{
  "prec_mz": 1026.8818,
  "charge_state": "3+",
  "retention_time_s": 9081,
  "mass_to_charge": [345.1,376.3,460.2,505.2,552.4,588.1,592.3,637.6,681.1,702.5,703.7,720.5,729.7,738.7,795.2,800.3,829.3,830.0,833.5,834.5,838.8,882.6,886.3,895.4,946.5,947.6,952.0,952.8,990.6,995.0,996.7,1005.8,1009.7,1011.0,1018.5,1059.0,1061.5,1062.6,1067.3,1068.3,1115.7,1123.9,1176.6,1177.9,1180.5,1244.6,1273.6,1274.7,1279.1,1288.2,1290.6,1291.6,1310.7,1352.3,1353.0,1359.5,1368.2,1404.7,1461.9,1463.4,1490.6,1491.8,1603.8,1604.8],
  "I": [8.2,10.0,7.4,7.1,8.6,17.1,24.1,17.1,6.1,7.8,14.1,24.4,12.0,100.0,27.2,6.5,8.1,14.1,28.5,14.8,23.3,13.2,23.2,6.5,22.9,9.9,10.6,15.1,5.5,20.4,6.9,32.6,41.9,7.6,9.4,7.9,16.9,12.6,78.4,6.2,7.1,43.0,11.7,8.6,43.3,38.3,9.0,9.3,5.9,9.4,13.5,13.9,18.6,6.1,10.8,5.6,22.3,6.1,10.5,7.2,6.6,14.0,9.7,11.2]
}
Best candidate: (tmt)-DDRVFQLAVSDLSLNDDILQSEK(tmt), probability 0.99
Modifications: a TMT 6/10/11-plex tag on the N-terminus and a TMT 6/10/11-plex tag on K23; Chemical formula: C128[13C]8H222N32[15N]2O46; Mass error: -1.7 ppm; Matched intensity: 67%; Backbone bonds with an ion: 19 of 22; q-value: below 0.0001; Protein match: Glutamate receptor ionotropic, delta-1 (Grid1, Q61627); Protein positions: 37-59; Residues whose order the peaks leave open: R3-Q6
Ion assignments: b1+ at 345.1, y1+ at 376.3, b2+ at 460.2, y2+ at 505.2, b7++ at 552.4, b8++ at 588.1, y3+ at 592.3, b9++ at 637.6, b10++ at 681.1, b11++ at 738.7, b12++ at 795.2, y5+ at 833.5, b13++ at 838.8, y6+ at 946.5, y6+ 13C at 947.6, b15++ at 952.0, y15++ at 952.8, b6+ at 990.6, b16++ at 1009.7, y7+ at 1061.5, y7+ 13C at 1062.6, b17++ at 1067.3, b18++ at 1123.9, y8+ at 1176.6, b19++ at 1180.5, b20++ at 1244.6, y9-NH3+ or b9+ at 1273.6, b21++ at 1288.2, y9+ at 1290.6, b22++ at 1352.3, y22++ at 1368.2, y11+ at 1490.6, y12+ at 1603.8, y12+ 13C at 1604.8

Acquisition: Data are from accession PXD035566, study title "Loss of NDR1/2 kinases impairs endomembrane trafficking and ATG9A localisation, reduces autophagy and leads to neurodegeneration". The material is from Mus musculus. Conditions of this sample: strain: C57BL/6J background; material: hippocampus; time: postnatal day 20; extract: total proteome (phospho-enrichment flow-through), high-pH reversed-phase fraction; tmt mix: 5 control and 5 Ndr1/2 double knockout hippocampi; fraction: high-pH fraction 4. Proteins were cut into peptides with trypsin. Precursors were fragmented using CID; instrument: Orbitrap Eclipse. MS2 resolution: low (0.5 m/z tolerance).